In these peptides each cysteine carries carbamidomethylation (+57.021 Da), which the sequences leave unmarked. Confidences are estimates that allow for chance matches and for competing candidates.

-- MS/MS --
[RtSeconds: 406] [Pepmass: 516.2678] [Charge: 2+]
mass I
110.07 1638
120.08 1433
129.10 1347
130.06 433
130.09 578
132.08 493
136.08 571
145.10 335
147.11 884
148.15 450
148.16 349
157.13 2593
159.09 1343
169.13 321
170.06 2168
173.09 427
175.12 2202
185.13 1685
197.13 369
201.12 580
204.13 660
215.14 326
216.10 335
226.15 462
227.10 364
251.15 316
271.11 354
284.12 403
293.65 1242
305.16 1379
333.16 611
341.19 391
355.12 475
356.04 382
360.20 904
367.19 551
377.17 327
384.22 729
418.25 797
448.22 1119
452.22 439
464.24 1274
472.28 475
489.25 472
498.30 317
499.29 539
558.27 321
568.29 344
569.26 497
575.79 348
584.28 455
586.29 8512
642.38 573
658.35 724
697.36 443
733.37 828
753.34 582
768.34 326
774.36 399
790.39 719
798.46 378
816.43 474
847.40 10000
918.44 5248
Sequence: IAGGFPEANR
Assignment confidence: secure
Not ruled out: none
Molecular formula: C45H70N14O14
Theoretical neutral mass: 1030.5196 Da
Precursor mass error: +1.4 ppm
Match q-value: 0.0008
Annotation: 120.08 imm(F), 157.13 a2, 175.12 y1, 185.13 b2, 227.10 int(PE), 293.65 y5²⁺, 333.16 int(AGGF), 360.20 y3, 367.19 y6²⁺, 568.29 y5-H2O, 569.26 y5-NH3, 586.29 y5, 733.37 y6, 790.39 y7, 847.40 y8, 918.44 y9

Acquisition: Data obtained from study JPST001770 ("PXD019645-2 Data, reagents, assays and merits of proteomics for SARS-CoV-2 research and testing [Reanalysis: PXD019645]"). Enzyme: trypsin. Spectrometer: Orbitrap Fusion Lumos.